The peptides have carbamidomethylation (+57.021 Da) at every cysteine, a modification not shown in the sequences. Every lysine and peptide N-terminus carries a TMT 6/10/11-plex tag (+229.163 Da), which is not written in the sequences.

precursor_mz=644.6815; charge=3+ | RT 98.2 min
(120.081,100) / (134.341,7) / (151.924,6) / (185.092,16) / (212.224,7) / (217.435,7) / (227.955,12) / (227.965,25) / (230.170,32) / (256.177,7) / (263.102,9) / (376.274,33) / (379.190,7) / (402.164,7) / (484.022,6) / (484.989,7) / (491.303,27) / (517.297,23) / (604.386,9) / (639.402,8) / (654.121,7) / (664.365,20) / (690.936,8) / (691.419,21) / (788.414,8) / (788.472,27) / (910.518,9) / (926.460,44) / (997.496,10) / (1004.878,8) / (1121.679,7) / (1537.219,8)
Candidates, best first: {"TWFFDAFPSIDK": "99%"}
PTMs: only the fixed ones; Elemental formula: C89[13C]8H136N16[15N]2O23; Calculated monoisotopic mass: 1931.0235 Da; Bonds covered: 9 of 11; Protein's organism: Drosophila melanogaster; Measured neutral mass: 1931.023 Da; Order taken from the database: T1-W2, F4-D5
Fragment matches:
(120.081,100) (immonium F) / (134.341,7) (unassigned) / (151.924,6) (unassigned) / (185.092,16) (internal-PS) / (212.224,7) (unassigned) / (217.435,7) (unassigned) / (227.955,12) (unassigned) / (227.965,25) (unassigned) / (230.170,32) (intact tag) / (256.177,7) (unassigned) / (263.102,9) (internal-FD) / (376.274,33) (y1) / (379.190,7) (unassigned) / (402.164,7) (unassigned) / (484.022,6) (unassigned) / (484.989,7) (unassigned) / (491.303,27) (y2) / (517.297,23) (b2) / (604.386,9) (y3) / (639.402,8) (unassigned) / (654.121,7) (unassigned) / (664.365,20) (b3) / (690.936,8) (unassigned) / (691.419,21) (y4) / (788.414,8) (unassigned) / (788.472,27) (y5) / (910.518,9) (unassigned) / (926.460,44) (b5) / (997.496,10) (b6) / (1004.878,8) (unassigned) / (1121.679,7) (unassigned) / (1537.219,8) (unassigned)

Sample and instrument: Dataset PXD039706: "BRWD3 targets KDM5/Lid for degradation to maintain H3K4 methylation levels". The sample was prepared from Drosophila melanogaster. Experimental condition: material: embryos; time: 18-24 h after egg laying; extract: anti-HA immunoprecipitation; mixed conditions: BRWD3-HA IP and Oregon-R control IP, 3 replicates each. The digestion used trypsin. Spectra from Orbitrap Fusion, fragmentation method HCD.